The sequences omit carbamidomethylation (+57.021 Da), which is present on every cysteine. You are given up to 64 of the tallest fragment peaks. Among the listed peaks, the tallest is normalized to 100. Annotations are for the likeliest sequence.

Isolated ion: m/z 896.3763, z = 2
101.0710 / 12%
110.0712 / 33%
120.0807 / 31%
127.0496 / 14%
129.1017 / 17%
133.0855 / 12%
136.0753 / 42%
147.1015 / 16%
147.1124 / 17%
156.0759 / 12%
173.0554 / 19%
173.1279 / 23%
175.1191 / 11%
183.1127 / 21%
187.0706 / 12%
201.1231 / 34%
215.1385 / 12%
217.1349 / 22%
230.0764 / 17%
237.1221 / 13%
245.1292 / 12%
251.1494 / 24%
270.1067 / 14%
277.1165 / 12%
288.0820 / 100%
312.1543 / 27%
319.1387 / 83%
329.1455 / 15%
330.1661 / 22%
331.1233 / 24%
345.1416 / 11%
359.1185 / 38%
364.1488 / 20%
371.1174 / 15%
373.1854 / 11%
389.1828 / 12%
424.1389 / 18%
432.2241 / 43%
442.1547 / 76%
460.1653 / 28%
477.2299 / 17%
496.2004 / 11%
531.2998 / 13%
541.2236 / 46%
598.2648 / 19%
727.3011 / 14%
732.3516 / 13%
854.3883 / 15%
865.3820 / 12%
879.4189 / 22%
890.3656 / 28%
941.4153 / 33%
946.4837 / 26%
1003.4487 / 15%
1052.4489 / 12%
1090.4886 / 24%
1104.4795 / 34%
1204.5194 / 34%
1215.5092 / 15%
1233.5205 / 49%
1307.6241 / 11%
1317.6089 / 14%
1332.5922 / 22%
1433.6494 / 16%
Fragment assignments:
y2 +HY	319.1387
y3 +L	432.2241
y6 +CYV	854.3883
y7 +S	941.4153
y8 +Y	1104.4795
y9 +E	1233.5205
y10 +V	1332.5922
y11 +T	1433.6494
b2 +N[Deamidated]G	173.0554
b3 +D	288.0820
b4 +A	359.1185
b5 +T	460.1653
y9-H2O	1215.5092
b5-H2O	442.1547
b6-H2O	541.2236
a4	331.1233
int(TV-CO)	173.1279
int(TV-H2O)	183.1127
int(DA)	187.0706
int(TV)	201.1231
int(LH)	251.1494
int(TVE-H2O)	312.1543
int(TVE)	330.1661
int(GDAT)	345.1416
immonium H	110.0712
immonium Y	136.0753
Top candidate: N[Deamidated]GDATVEYSCYVLHY
Confidence: high, 98%
Modifications: deamidation on N1
Chemical formula: C79H110N18O28S
Intensity explained: 59%
Cleavages seen: 10 of 14
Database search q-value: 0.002
Source protein: Dirigent protein 20 (DIR20, Q9C891)
Location: 173-187
Organism: Arabidopsis thaliana
Neutral mass: 1790.738 Da

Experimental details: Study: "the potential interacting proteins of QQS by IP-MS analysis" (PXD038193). The analysed material came from Arabidopsis thaliana. The sample: material: anthers; time: flower stage 12-15; genotype: QQS overexpression (35S:QQS-GFP); extract: anti-GFP immunoprecipitation. Protein cleavage by trypsin. Spectra were recorded on LTQ using HCD fragmentation.